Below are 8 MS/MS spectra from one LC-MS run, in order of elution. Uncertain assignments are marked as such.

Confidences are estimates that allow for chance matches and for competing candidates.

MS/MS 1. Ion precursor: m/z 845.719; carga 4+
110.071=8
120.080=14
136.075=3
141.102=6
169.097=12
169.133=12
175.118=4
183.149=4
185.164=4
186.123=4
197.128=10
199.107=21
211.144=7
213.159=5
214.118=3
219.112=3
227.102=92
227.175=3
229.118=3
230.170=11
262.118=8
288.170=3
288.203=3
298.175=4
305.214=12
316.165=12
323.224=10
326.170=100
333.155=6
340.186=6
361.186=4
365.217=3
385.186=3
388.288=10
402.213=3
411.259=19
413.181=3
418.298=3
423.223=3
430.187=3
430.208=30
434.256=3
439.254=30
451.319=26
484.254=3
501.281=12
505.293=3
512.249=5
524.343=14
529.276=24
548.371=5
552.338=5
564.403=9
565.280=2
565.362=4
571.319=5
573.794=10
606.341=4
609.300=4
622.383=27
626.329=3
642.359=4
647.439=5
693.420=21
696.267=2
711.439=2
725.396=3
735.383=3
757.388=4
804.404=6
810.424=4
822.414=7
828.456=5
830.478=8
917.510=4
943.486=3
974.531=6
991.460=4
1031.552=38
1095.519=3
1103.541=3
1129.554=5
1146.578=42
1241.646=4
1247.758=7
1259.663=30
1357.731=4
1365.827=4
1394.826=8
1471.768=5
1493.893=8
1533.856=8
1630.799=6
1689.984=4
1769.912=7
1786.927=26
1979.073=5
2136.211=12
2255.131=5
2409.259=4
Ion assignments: 451.319 y1 +K(+304.21) | 565.362 y2 +N | 622.383 y3 +G | 693.420 y4 +A | 830.478 y5 +H | 917.510 y6 +S | 974.531 y7 +G | 1031.552 y8 +G | 1241.646 y10-NH3 | 1769.912 y15-NH3 | 828.456 b6-H2O | 316.165 int. PAF | 326.170 int. PEV | 333.155 int. AFN | 361.186 int. FNV | 365.217 int. PVPA | 430.208 int. PAFN | 439.254 int. PEVI | 529.276 int. PAFNV | 552.338 int. PEVIL | 626.329 int. PVPAFN | 642.359 int. PAFNVI | 110.071 Imm-H | 120.080 Imm-F | 305.214 intact tag
Peptide matches:
- (+304.21)-ADLAGNPEVILPVPAFNVINGGSHAGNK(+304.21), high
Intensity explained: 41%

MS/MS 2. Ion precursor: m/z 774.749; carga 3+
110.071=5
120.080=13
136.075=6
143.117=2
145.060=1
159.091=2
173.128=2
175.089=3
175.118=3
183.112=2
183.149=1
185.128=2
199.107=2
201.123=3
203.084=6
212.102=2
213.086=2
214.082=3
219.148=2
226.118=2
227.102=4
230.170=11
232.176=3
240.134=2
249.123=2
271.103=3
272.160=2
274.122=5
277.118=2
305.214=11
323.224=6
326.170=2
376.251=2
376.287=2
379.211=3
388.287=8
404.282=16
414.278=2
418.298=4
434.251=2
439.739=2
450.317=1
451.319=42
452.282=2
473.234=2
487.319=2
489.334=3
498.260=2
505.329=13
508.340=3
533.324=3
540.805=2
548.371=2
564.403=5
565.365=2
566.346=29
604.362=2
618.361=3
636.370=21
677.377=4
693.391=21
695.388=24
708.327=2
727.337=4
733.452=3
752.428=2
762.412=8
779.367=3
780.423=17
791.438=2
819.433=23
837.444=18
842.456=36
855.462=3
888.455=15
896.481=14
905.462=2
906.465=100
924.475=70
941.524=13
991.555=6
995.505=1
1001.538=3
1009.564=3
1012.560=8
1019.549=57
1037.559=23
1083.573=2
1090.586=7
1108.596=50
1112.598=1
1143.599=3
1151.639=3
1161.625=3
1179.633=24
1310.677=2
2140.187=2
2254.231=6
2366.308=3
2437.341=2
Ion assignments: 451.319 y1 +K(+304.21) | 566.346 y2 +D | 695.388 y3 +E | 842.456 y4 +F | 941.524 y5 +V | 1012.560 y6 +A | 1143.599 y7 +M | 404.282 b1 +(+304.21)-V | 505.329 b2 +T | 636.370 b3 +M | 693.391 b4 +G | 780.423 b5 +S | 837.444 b6 +G | 924.475 b7 +S | 1037.559 b8 +L | 1108.596 b9 +A | 1179.633 b10 +A | 1310.677 b11 +M | 677.377 y3-H2O | 487.319 b2-H2O | 618.361 b3-H2O | 762.412 b5-H2O | 819.433 b6-H2O | 906.465 b7-H2O | 1019.549 b8-H2O | 1090.586 b9-H2O | 1161.625 b10-H2O | 376.287 a1 | 752.428 a5 | 896.481 a7 | 1009.564 a8 | 1151.639 a10 | 145.060 int. GS | 173.128 int. SL-CO | 175.089 int. AM-CO | 183.112 int. SL-H2O | 185.128 int. LA | 201.123 int. SL | 203.084 int. AM | 249.123 int. FE-CO | 272.160 int. SLA | 274.122 int. AAM | 277.118 int. FE | 120.080 Imm-F | 305.214 intact tag
Peptide matches:
- (+304.21)-VTMGSGSLAAMAVFEDK(+304.21), very high
Intensity explained: 80%

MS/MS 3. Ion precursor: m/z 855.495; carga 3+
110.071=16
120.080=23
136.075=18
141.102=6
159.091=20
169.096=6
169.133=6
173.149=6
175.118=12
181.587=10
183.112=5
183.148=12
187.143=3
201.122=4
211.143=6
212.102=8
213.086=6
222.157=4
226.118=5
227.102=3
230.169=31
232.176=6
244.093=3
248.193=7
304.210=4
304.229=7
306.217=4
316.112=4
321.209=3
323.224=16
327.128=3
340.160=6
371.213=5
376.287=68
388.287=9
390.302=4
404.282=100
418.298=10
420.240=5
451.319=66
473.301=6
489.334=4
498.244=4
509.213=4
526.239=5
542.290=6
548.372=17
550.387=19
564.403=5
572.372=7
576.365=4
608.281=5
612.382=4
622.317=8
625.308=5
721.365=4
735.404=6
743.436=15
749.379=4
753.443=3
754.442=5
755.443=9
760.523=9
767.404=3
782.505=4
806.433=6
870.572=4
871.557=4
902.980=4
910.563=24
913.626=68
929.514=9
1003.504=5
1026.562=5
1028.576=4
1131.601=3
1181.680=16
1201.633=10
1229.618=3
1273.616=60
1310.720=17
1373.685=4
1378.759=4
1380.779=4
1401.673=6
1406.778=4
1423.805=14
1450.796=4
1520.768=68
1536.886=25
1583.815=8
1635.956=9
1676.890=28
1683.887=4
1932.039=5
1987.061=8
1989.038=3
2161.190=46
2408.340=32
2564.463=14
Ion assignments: 451.319 y1 +K(+304.21) | 550.387 y2 +V | 760.523 y4 +PI | 1181.680 y8 | 1310.720 y9 +E | 1423.805 y10 +I | 1536.886 y11 +L | 1635.956 y12 +V | 2161.190 y17 | 404.282 b1 +(+304.21)-V | 572.372 b3 +PA | 743.436 b5 +GN | 929.514 b6 +W | 1028.576 b7 +V | 1676.890 b13 | 871.557 y5-NH3 | 1406.778 y10-NH3 | 376.287 a1 | 2564.463 parent | 226.118 int. PAG | 340.160 int. PAGN | 526.239 int. PAGNW | 625.308 int. PAGNWV | 159.091 Imm-W
Peptide matches:
- (+304.21)-VPAGNWVLIEGVDQPIVK(+304.21) + a sodium ion in place of a proton (+21.982 Da) (site open), high

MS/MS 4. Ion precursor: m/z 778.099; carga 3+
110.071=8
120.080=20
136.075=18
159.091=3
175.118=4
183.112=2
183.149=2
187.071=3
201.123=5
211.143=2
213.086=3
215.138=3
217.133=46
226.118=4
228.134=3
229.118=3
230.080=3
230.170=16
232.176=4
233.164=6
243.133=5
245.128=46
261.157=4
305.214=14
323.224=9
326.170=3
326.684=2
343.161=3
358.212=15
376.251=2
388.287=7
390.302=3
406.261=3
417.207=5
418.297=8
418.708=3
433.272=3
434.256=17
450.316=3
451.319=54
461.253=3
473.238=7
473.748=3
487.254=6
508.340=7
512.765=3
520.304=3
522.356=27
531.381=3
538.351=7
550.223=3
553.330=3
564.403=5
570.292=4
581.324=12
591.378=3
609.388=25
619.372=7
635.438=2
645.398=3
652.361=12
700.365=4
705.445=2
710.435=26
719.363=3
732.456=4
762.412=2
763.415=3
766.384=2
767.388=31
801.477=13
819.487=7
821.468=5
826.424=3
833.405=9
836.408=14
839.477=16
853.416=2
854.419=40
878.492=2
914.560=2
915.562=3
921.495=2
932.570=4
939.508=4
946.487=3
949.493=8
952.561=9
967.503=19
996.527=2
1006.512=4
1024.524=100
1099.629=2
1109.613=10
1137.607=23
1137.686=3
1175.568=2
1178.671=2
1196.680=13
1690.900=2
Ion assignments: 451.319 y1 +K(+304.21) | 538.351 y2 +S | 433.272 b1 +(+304.21)-Q | 520.304 b2 +S | 619.372 b3 +V | 732.456 b4 +L | 819.487 b5 +S | 932.570 b6 +I | 801.477 b5-H2O | 914.560 b6-H2O | 591.378 a3 | 305.214 intact tag | 915.562 b6-H2O iso1
Peptide matches:
- (+304.21)-QSVLSIIMNMNEQSK(+304.21) as its M+2 isotope, moderate

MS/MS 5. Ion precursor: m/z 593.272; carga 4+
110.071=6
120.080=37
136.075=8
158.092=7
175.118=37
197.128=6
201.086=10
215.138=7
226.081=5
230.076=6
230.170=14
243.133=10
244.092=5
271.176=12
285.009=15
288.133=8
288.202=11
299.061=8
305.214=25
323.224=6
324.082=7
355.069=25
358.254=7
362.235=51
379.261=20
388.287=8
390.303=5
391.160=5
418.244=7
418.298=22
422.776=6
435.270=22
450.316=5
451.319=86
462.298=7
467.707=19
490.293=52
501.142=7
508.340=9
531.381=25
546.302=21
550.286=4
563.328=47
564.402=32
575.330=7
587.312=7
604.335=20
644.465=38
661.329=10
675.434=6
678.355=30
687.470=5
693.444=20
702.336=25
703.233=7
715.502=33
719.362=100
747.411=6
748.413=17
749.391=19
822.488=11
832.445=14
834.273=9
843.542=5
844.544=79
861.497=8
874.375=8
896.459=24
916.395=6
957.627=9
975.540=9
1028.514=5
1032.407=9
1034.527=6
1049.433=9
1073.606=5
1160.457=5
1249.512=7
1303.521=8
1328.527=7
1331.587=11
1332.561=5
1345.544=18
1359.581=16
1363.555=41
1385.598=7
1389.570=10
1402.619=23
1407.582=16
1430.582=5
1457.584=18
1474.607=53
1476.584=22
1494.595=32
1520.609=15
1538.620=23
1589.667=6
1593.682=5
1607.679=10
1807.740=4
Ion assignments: 175.118 y1 +R | 288.202 y2 +L | 435.270 y3 +F | 563.328 y4 +Q | 678.355 y5 +D | 749.391 y6 +A | 896.459 y7 +F | 1049.433 y8 +D(+37.95) | 1249.512 y10 +AE | 1407.582 y12 +GT | 1538.620 y13 +M | 362.235 b1 +(+304.21)-G | 490.293 b2 +Q | 604.335 b3 +N | 719.362 b4 +D | 832.445 b5 +L | 1474.607 b11 | 1807.740 b14 +FAD | 158.092 y1-NH3 | 271.176 y2-NH3 | 418.244 y3-NH3 | 546.302 y4-NH3 | 661.329 y5-NH3 | 1032.407 y8-NH3 | 1160.457 y9-H2O | 1332.561 y11-H2O | 1389.570 y12-H2O | 1520.609 y13-H2O | 587.312 b3-NH3 | 702.336 b4-NH3 | 1457.584 b11-NH3 | 462.298 a2 | 201.086 int. AE | 230.076 int. ND | 244.092 int. DQ | 391.160 int. DQF | 120.080 Imm-F | 305.214 intact tag
Peptide matches:
- (+304.21)-GQNDLMGTAEDFADQFLR with a calcium ion in place of two protons (+37.947 Da) (unlocalised), high

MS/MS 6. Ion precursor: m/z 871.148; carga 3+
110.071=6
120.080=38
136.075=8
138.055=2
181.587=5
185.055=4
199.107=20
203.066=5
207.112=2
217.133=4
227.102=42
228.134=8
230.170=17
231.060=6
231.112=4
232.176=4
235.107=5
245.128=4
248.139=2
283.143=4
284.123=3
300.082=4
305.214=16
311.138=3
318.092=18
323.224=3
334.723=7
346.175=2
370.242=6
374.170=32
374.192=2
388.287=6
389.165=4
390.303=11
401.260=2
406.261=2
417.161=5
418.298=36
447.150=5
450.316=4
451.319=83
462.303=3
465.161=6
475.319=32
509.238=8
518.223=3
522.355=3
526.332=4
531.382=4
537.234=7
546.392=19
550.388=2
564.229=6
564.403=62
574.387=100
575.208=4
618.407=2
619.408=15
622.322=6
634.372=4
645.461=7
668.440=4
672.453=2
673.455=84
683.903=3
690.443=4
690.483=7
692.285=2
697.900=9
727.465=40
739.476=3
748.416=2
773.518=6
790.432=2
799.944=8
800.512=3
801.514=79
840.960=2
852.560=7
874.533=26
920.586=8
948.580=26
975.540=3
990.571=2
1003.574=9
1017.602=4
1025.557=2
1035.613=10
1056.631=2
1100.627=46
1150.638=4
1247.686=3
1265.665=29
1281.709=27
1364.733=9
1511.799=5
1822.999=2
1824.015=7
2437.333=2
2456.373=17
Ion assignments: 451.319 y1 +K(+304.21) | 564.403 y2 +L | 727.465 y3 +Y | 874.533 y4 +F | 1003.574 y5 +E | 1100.627 y6 +P | 1247.686 y7 +F | 418.298 b1 +(+304.21)-I | 475.319 b2 +G | 574.387 b3 +V | 673.455 b4 +V | 801.514 b5 +Q | 948.580 b6 +F | 1035.613 b7 +S | 1150.638 b8 +N(+0.98) | 1265.665 b9 +D | 1364.733 b10 +V | 1511.799 b11 +F | 1017.602 b7-H2O | 390.303 a1 | 546.392 a3 | 645.461 a4 | 773.518 a5 | 920.586 a6 | 185.055 int. SN(+0.98)-H2O | 199.107 int. PE-CO | 203.066 int. SN(+0.98) | 207.112 int. FS-CO | 217.133 int. FP-CO | 227.102 int. PE | 228.134 int. VQ | 231.060 int. N(+0.98)D | 235.107 int. FS | 245.128 int. FP | 283.143 int. FY-CO | 300.082 int. SN(+0.98)D-H2O | 311.138 int. FY | 318.092 int. SN(+0.98)D | 374.170 int. FPE | 417.161 int. SN(+0.98)DV | 465.161 int. FSN(+0.98)D | 537.234 int. PEFY | 120.080 Imm-F | 136.075 Imm-Y | 305.214 intact tag
Peptide matches:
- (+304.21)-IGVVQFSN(+0.98)DVFPEFYLK(+304.21), very high
Intensity explained: 78%

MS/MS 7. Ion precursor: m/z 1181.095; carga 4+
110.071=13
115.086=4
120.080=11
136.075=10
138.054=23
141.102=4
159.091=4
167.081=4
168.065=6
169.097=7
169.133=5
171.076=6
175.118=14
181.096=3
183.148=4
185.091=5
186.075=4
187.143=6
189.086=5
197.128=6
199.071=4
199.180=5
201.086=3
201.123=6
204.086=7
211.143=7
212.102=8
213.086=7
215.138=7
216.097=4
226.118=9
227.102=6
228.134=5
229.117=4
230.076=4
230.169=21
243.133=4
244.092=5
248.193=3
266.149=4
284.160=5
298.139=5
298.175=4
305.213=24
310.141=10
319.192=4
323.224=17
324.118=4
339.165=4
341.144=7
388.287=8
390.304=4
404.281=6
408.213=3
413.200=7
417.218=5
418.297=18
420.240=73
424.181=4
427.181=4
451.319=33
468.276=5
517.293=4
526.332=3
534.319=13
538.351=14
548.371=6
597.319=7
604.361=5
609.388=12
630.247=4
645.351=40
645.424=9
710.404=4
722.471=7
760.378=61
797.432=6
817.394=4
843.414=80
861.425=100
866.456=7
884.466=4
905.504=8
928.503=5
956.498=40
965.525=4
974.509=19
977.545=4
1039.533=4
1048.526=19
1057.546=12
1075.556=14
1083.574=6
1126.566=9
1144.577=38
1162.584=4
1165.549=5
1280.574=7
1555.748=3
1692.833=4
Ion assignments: 451.319 y1 +K(+304.21) | 538.351 y2 +S | 609.388 y3 +A | 722.471 y4 +L | 420.240 b1 +(+304.21)-D | 517.293 b2 +P | 645.351 b3 +Q | 760.378 b4 +D | 861.425 b5 +T | 974.509 b6 +I | 1075.556 b7 +T | 1162.584 b8 +S | 843.414 b5-H2O | 956.498 b6-H2O | 1057.546 b7-H2O | 1144.577 b8-H2O | 141.102 int. PA-CO | 169.097 int. PA | 171.076 int. TS-H2O | 183.148 int. LP-CO | 185.091 int. PD-CO | 187.143 int. TI-CO | 189.086 int. TS | 197.128 int. TI-H2O | 201.086 int. AE | 201.123 int. SL | 211.143 int. LP | 213.086 int. PD | 215.138 int. TI | 216.097 int. QD-CO | 226.118 int. PQ | 227.102 int. EP | 229.117 int. DI | 230.076 int. DN | 244.092 int. QD | 298.139 int. EPA | 310.141 int. PPD | 341.144 int. PQD | 427.181 int. EEPA | 305.213 intact tag
Peptide matches:
- (+304.21)-DPQDTITSLILLPPDILDNREDDC(+57.02)EEPAEEMQLASK(+304.21) as its M+2 isotope, high
Intensity explained: 63%

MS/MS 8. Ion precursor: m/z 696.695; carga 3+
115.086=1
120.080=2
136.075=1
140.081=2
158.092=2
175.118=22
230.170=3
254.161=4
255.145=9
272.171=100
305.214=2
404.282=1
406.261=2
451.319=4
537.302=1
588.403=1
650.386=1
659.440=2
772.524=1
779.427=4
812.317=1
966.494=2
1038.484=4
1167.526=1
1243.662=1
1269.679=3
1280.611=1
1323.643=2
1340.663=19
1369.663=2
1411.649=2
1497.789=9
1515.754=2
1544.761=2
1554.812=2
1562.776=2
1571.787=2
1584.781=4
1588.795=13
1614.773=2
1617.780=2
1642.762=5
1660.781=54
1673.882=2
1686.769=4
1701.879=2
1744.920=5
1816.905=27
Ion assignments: 175.118 y1 +R | 272.171 y2 +P | 406.261 b1 +(+304.21)-T | 537.302 b2 +M | 650.386 b3 +L | 779.427 b4 +E | 1497.789 b10 | 1554.812 b11 +G | 1701.879 b12 +F | 1816.905 b13 +D | 158.092 y1-NH3 | 254.161 y2-H2O | 255.145 y2-NH3 | 1673.882 a12 | 120.080 Imm-F | 305.214 intact tag
Peptide matches:
- (+304.21)-TMLELINQLDGFDPR with a sodium ion in place of a proton (+21.982 Da) (unlocalised), high

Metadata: The sample was prepared from Mus musculus. Conditions of this sample: material: chondrocytes; extract: total protein (unenriched); fraction: 11. Enzyme used for proteolysis: trypsin. The measurements were made on Orbitrap Fusion Lumos.